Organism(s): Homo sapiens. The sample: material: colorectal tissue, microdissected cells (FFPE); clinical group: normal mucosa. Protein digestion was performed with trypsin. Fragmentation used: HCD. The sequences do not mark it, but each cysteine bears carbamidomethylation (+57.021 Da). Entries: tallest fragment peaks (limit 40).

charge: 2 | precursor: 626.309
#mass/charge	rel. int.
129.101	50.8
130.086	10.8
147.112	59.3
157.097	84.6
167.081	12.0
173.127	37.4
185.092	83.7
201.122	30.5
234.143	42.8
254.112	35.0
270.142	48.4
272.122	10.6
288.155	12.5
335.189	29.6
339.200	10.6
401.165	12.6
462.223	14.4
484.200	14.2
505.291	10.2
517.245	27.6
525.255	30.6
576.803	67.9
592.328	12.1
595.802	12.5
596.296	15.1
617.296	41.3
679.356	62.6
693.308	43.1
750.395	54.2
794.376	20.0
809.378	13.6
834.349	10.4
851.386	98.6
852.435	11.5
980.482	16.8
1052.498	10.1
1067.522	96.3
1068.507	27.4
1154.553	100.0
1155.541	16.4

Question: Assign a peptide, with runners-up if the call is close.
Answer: PSSETASSGLTSK
Estimated confidence: fairly confident
Runners-up: -

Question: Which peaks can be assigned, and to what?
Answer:
- 129.10: y1-H2O+
- 130.09: y1-NH3+
- 147.11: y1+
- 157.10: a2+
- 167.08: b2-H2O+
- 185.09: b2+
- 234.14: y2+
- 254.11: b3-H2O+
- 272.12: b3+
- 288.16: y6-NH3++
- 335.19: y3+
- 401.17: b4+
- 484.20: b5-H2O+
- 505.29: y5+
- 525.26: y11-H2O++
- 592.33: y6+
- 617.30: precursor-H2O++
- 679.36: y7+
- 750.40: y8+
- 980.48: y10+
- 1067.52: y11+
- 1154.55: y12+